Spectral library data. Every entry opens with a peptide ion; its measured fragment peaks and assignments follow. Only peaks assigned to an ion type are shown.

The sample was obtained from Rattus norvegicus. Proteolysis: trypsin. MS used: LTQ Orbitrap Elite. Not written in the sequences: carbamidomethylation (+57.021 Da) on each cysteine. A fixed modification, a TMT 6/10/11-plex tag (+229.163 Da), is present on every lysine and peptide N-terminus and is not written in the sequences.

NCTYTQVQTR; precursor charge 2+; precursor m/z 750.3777
1325.6296  181 (b9)
1156.5453  505 (y9)
1096.5514  341 (b7)
997.4774  699 (b6)
996.5289  254 (y8)
895.4754  278 (y7)
869.4141  376 (b5)
768.3533  533 (b4)
741.8750  379 (parent-NH3++)
741.3788  251 (parent-H2O++)
732.4097  336 (y6)
631.3573  186 (y5)
605.2914  414 (b3)
504.2464  321 (b2)
476.2505  191 (a2)
344.2124  516 (b1)
276.1678  192 (y2)
259.1404  279 (y2-NH3)
230.1702  999 (tag ion)
175.1187  806 (y1)
158.0926  180 (y1-NH3)
136.0755  346 (immonium Y)
101.0709  273 (immonium Q)
Estimated probability: 99%